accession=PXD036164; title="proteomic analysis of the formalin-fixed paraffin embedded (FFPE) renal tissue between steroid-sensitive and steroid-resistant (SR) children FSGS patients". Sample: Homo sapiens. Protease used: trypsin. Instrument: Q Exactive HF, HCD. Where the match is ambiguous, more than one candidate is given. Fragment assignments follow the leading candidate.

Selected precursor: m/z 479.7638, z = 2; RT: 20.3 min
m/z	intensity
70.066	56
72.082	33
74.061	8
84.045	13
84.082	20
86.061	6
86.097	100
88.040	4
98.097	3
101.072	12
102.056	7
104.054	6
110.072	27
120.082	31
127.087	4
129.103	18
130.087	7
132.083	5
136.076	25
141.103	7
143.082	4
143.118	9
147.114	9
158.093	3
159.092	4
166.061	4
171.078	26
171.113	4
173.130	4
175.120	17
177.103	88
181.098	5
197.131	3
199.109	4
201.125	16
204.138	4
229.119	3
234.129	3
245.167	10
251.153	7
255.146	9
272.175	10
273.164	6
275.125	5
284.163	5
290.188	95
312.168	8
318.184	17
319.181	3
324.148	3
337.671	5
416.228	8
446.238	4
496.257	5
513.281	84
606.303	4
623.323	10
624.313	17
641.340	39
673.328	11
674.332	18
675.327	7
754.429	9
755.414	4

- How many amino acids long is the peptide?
  Its length is 8 residues.

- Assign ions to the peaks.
  * 70.066 = immonium P
* 84.045 = immonium Q-17
* 86.097 = immonium L/I
* 101.072 = immonium Q
* 120.082 = immonium F
* 158.093 = y1-17
* 175.120 = y1
* 177.103 = a1
* 255.146 = y2-17
* 272.175 = y2
* 290.188 = a2
* 312.168 = y6-18^2
* 318.184 = b2
* 416.228 = y4
* 446.238 = b3
* 496.257 = y5-17
* 513.281 = y5
* 623.323 = y6-18
* 624.313 = y6-17
* 641.340 = y6
* 754.429 = y7

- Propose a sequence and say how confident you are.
  (+57.02)-FLQPGSPR
P(correct): 85%

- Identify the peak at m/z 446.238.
  The peak at m/z 446.238 is the ion b3, which here means the first 3 residues (FLQ), charge 1+.

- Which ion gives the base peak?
  The ion at m/z 86.097 is immonium L/I, corresponding to the immonium ion of leucine or isoleucine.

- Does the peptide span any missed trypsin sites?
  Zero.